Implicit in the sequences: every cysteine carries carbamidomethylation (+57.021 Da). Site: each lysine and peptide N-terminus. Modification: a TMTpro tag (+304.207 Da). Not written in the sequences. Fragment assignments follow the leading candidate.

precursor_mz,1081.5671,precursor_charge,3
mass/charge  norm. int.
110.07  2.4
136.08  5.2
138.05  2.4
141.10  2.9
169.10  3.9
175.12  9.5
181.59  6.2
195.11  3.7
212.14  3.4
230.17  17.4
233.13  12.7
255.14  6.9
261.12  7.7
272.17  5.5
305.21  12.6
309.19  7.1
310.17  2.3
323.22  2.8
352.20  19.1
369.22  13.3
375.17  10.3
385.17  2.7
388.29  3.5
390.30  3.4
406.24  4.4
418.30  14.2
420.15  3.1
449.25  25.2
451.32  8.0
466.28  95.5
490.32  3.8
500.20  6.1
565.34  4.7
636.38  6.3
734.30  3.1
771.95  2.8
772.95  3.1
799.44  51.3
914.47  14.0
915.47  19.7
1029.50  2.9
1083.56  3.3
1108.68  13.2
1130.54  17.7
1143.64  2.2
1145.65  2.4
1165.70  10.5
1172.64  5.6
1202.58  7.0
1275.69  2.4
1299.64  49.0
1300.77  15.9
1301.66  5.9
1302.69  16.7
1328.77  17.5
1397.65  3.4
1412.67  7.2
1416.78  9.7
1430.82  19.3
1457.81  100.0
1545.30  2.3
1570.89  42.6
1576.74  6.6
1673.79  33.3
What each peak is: {"136.08": "imm Y", "141.10": "int PA-CO", "169.10": "int PA", "175.12": "y1", "195.11": "int PP", "233.13": "int PY-CO", "255.14": "y2-NH3", "261.12": "int PY", "272.17": "y2", "305.21": "cleaved tag", "352.20": "y3-NH3", "369.22": "y3", "375.17": "int PYN", "385.17": "int PATD", "390.30": "a1", "418.30": "b1", "449.25": "y4-NH3", "466.28": "y4", "490.32": "b3++", "500.20": "int PATDD", "565.34": "y5", "636.38": "y6", "799.44": "y7", "914.47": "y8", "1029.50": "y9", "1108.68": "b4", "1130.54": "y10", "1165.70": "b5", "1300.77": "a6", "1328.77": "b6", "1412.67": "y13", "1457.81": "b7", "1570.89": "b8"}
Interpretation: LKEEGYELPYNPATDDYAVPPPR
Confidence: confident
Molecular formula: C136[13C]14H226N30[15N]4O45; Protein: Docking protein 1 (Dok1, P97465); Measured neutral mass: 3241.679 Da; Order taken from the database: K2-E3, P9-Y10, N11-A13

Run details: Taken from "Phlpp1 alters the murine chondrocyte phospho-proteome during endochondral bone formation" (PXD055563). Source species: Mus musculus. Recorded for this sample: material: chondrocytes; extract: total protein (unenriched); fraction: 12. The digesting enzyme was trypsin. Data acquired on Orbitrap Fusion Lumos.